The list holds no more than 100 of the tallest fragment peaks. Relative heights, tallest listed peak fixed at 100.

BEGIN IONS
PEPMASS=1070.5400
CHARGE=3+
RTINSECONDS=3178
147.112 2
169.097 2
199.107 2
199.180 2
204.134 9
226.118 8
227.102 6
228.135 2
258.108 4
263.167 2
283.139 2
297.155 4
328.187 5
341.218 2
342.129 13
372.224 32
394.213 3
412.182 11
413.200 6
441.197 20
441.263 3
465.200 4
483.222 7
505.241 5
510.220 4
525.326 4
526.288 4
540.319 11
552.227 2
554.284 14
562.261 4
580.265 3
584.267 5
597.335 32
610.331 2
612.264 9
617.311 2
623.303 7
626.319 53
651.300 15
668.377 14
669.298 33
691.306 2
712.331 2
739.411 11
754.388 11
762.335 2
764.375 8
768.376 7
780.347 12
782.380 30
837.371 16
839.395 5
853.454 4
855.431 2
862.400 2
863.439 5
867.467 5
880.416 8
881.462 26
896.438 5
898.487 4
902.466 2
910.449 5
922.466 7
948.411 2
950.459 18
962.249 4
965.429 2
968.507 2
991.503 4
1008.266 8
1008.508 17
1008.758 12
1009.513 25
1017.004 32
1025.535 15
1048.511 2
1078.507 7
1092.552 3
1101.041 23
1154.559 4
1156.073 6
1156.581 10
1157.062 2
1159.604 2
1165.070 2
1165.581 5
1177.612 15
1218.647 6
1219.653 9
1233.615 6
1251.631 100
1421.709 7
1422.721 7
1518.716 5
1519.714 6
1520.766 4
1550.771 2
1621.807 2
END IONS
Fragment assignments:
y1	147.112
y2	204.134
y4	372.224
y6	540.319
y7	597.335
y8	668.377
y9	739.411
y10	867.467
y11	968.507
y12	1025.535
y13	1154.559
y14	1251.631
y14^2	626.319
y17	1550.771
y18	1621.807
y23^2	1017.004
y25^2	1101.041
y26^2	1165.070
b2	227.102
b3	342.129
b4	441.197
b5	554.284
b6	669.298
b7	782.380
b8	881.462
b9	1009.513
b11	1177.612
y12-17	1008.508
y14-18	1233.615
y14-18^2	617.311
y26-18^2	1156.073
b6-18	651.300
b7-18	764.375
b8-18	863.439
b9-18	991.503
b11-18	1159.604
a2	199.107
a4	413.200
a5	526.288
int PA	169.097
int QP	226.118
int VQ	228.135
int AGE	258.108
int PGAG	283.139
int QPA	297.155
int DVI	328.187
int LVQ	341.218
int PGAGE	412.182
int PGAGEA	483.222
int PEGTQA	584.267
y26-18^2 13C	1156.581
y26^2 13C	1165.581
Likeliest peptide: PEDVIDLVQPAPGAGEAEGLPEGTQAAGPAPAGK
Match confidence: 99%
Other contenders: none
Chemical formula: C139H221N37O50 | Explained intensity: 72% | Protein: Proline and serine-rich protein 2 (PROSER2, Q86WR7) | Taxon: Homo sapiens | Stretches of unproven order: P1-E2, P10-A11, P12-E16, E18-L20, P29-A30, P31-A32

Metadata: This sample is of Homo sapiens origin. Precursor fragmentation: HCD.